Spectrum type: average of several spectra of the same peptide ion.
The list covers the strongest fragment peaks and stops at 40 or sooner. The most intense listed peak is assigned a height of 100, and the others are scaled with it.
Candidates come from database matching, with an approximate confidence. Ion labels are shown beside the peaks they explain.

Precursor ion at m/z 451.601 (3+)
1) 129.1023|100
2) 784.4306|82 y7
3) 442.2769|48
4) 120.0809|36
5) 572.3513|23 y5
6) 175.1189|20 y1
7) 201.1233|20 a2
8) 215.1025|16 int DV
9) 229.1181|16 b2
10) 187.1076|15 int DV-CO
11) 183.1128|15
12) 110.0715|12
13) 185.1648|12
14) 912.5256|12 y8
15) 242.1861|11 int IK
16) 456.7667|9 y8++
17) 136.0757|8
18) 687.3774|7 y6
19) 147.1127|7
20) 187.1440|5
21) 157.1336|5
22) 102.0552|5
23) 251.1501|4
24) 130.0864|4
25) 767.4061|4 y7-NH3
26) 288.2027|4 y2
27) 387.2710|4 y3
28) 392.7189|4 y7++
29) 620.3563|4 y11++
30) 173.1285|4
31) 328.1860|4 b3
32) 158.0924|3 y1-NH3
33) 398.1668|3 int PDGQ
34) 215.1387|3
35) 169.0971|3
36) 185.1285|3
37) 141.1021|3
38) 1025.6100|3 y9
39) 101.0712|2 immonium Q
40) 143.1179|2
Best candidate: LDVIKPDGQVLR
Chance of being right: 99%
Modified residues: none; Source protein: Alpha-2-macroglobulin (yfhM, P76578); Position in protein: 424-435; Stretches of unproven order: G8-Q9

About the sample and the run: Sample source (organism): Escherichia coli. Note that fragmentation was by HCD.